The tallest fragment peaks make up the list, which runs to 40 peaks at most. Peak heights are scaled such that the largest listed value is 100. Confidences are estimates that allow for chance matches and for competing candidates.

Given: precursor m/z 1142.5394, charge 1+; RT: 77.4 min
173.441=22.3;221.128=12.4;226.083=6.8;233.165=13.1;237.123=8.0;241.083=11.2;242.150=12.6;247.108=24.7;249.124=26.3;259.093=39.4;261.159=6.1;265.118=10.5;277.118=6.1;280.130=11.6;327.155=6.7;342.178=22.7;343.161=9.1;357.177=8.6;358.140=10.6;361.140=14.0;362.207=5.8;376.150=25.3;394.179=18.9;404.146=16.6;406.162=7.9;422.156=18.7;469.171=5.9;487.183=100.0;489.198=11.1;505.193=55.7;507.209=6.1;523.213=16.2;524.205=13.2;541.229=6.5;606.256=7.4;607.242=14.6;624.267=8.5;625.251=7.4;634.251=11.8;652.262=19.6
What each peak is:
259.093: b(2)
342.178: y(3)-H2O
362.207: TFI internal
422.156: b(3)
505.193: b(4)-H2O
523.213: b(4)
541.229: EYTF internal
652.262: b(5)-H2O
Peptide call: EEYTFIQNV (probable)
Monoisotopic mass: 1141.5292 Da; Intensity explained: 28%

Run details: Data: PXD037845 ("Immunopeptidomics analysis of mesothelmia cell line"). The material is from Homo sapiens. The samples were not digested with a protease. These spectra were measured on Orbitrap Fusion.